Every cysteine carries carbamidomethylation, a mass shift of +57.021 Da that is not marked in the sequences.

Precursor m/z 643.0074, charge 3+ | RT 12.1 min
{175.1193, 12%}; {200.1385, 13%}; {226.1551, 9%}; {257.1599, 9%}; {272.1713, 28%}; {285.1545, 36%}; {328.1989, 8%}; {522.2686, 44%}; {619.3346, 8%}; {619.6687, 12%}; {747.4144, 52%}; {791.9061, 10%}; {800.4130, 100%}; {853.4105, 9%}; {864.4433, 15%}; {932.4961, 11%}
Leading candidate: AKGAPGQGSIQGQPKPYSR (highly likely)
Chemical formula: C83H135N27O26 | Mass error: -3.5 ppm | Intensity explained: 81% | Bonds covered: 8 of 18 | Measured neutral mass: 1926.000 Da
Ion assignments: y1 at 175.1193, b2 at 200.1385, PK internal at 226.1551, b3 at 257.1599, b4 at 328.1989, y4 at 522.2686, y18+++ at 619.3346, y18+++ isotope at 619.6687, y6 at 747.4144, y15-NH3++ at 791.9061, y15++ at 800.4130, y17++ at 864.4433, y8 at 932.4961

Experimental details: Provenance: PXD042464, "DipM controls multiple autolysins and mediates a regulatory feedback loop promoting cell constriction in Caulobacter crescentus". The sample originates from Caulobacter vibrioides. Sample details: strain: NA1000 derivative; material: cells; extract: anti-FLAG co-immunoprecipitation after formaldehyde crosslinking. enzyme=trypsin. The fragmentation method was HCD, and the measurements were made on Q Exactive Plus.